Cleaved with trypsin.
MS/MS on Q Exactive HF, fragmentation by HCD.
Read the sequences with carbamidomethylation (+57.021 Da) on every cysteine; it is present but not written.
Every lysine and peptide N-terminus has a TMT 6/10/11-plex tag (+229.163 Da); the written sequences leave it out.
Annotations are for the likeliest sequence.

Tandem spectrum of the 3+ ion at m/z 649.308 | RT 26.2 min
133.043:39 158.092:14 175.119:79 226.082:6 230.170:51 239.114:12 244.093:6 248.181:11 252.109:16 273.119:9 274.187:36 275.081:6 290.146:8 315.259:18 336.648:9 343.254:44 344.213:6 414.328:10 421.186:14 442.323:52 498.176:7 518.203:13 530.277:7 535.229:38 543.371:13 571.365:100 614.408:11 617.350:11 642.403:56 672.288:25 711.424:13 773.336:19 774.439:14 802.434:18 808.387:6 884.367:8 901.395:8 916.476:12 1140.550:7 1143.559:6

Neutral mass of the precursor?
The neutral mass is 1944.902 Da, from (m/z − 1.00728) × 3.

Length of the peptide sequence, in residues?
Length: 14 residues.

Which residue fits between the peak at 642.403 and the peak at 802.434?
That is a gap of 160.031, so it matches cysteine (C) with carbamidomethylation (residue mass 160.031).

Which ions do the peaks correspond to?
[(133.043, "imm. C(cam)"), (158.092, "y1-NH3"), (175.119, "y1"), (226.082, "internal NE-H2O"), (230.170, "intact tag"), (239.114, "internal TH"), (244.093, "internal NE"), (252.109, "internal HN"), (273.119, "y2-NH3"), (275.081, "internal CN"), (290.146, "y2"), (315.259, "a1"), (336.648, "y5++"), (343.254, "b1"), (414.328, "a2"), (421.186, "y3"), (442.323, "b2"), (498.176, "internal HNMD"), (518.203, "y4-NH3"), (535.229, "y4"), (543.371, "a3"), (571.365, "b3"), (614.408, "a4"), (642.403, "b4"), (672.288, "y5"), (773.336, "y6"), (774.439, "a5"), (802.434, "b5"), (884.367, "y7-NH3"), (901.395, "y7"), (916.476, "b6")]

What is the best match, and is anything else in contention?
LVEACNEQTHNMDR
Posterior probability: 99%

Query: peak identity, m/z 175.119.
mz=175.119; ion=y1; description=the last residue (R), charge 1+

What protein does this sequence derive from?
Myotubularin-related protein 9 (Mtmr9, Q9Z2D0), residues 281 to 294.

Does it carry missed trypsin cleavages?
No, none.